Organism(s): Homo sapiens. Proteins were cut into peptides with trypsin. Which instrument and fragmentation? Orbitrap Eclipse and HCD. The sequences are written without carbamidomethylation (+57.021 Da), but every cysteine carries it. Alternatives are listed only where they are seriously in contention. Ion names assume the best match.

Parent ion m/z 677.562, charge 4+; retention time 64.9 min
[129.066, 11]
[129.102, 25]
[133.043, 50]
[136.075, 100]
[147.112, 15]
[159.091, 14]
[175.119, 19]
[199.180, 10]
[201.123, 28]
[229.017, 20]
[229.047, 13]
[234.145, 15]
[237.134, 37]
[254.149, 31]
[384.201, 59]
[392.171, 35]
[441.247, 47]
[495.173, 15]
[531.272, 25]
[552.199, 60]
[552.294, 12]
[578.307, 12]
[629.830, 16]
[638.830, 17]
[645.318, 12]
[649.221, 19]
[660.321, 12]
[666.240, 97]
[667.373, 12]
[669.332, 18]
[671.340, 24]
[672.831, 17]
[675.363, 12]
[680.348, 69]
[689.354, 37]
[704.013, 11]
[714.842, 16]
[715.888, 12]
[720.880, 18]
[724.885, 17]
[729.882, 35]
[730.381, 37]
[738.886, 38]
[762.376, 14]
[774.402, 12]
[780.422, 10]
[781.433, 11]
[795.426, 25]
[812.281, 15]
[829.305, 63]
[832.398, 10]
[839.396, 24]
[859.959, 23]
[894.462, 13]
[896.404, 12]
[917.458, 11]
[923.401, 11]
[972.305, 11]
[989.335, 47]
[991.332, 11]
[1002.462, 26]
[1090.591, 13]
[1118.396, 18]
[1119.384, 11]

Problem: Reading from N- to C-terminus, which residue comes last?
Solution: Arginine (R).

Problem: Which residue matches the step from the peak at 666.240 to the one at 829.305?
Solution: A difference of 163.065 is observed; it matches tyrosine (Y), residue mass 163.063.

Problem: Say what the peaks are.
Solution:
y1 175.119
y3 392.171
y4 552.199
y5 666.240
y6 829.305
y7 989.335
y7^2 495.173
y8 1118.396
b10 1090.591
b12^2 638.830
b13^2 689.354
b14^2 738.886
b15^2 795.426
b16^2 859.959
y5-NH3 649.221
y6-NH3 812.281
y7-NH3 972.305
b12-H2O^2 629.830
b13-H2O^2 680.348
b14-H2O^2 729.882
b14-NH3^2 730.381
a2 201.123
imm C(cam) 133.043
imm Y 136.075

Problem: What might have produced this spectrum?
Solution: EVTLHKDGPLGETVLECYNCGCR (0.99)

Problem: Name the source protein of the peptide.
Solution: Regulator of nonsense transcripts 1 (UPF1, Q92900), residues 167 to 189.